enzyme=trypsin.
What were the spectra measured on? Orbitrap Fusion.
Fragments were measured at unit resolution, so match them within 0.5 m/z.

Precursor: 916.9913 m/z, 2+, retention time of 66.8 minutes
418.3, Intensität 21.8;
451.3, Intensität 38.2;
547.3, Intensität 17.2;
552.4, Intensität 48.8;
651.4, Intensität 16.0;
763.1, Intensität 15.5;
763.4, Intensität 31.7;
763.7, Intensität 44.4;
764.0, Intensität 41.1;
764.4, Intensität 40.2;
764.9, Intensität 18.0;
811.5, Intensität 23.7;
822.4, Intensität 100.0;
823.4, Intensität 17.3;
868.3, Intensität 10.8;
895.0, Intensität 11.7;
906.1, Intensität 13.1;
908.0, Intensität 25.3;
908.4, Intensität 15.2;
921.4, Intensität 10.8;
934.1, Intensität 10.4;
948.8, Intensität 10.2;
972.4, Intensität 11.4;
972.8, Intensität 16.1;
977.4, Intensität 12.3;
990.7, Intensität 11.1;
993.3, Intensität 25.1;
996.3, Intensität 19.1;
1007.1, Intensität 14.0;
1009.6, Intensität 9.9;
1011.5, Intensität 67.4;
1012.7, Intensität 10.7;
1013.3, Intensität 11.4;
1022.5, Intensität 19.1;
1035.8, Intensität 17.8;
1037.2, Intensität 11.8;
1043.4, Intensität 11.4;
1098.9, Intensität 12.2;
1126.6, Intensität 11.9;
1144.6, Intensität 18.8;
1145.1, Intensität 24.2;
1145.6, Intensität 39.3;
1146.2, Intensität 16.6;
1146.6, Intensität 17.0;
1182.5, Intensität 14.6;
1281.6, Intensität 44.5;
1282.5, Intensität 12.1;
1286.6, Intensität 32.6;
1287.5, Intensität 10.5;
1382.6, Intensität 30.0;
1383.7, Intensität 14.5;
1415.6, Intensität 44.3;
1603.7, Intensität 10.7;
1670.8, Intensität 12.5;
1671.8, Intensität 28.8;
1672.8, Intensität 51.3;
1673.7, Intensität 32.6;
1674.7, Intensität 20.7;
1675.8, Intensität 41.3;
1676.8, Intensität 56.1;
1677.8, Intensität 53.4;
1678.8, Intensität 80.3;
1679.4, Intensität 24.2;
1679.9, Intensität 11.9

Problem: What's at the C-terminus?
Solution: Lysine, K.

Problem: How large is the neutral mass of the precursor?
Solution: Neutral mass = 2 × (m/z − 1.00728) = 1831.968 Da.

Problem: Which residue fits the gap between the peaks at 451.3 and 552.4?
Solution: Spacing 101.1 -> threonine (T), residue mass 101.0.

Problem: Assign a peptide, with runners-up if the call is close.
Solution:
1) [+304.2071]-LEC[+57.0215]DVTC[+57.0215]VTK[+304.2071] (confidence 99%)

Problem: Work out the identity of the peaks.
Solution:
822.4  b4
1011.5  y6
552.4  y2
1281.6  b8
1415.6  y9
451.3  y1
1286.6  y8
1382.6  b9
908.0  precursor-H2O++
811.5  y4
418.3  b1
1022.5  b6
823.4  b4 M+1
547.3  b2
651.4  y3
1182.5  b7
1383.7  b9 M+1
1282.5  b8 M+1
1126.6  y7
921.4  b5
1012.7  y6 M+1
1287.5  y8 M+1

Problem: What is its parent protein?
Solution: Serine peptidase inhibitor, Kunitz type 4 (SPINT4, F7E004), residues 85 to 94 (not unique: other genes encoding it, 1).

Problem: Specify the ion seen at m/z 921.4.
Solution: Ion b5 is the peak at m/z 921.4: the first 5 residues (LECDV), charge 1+.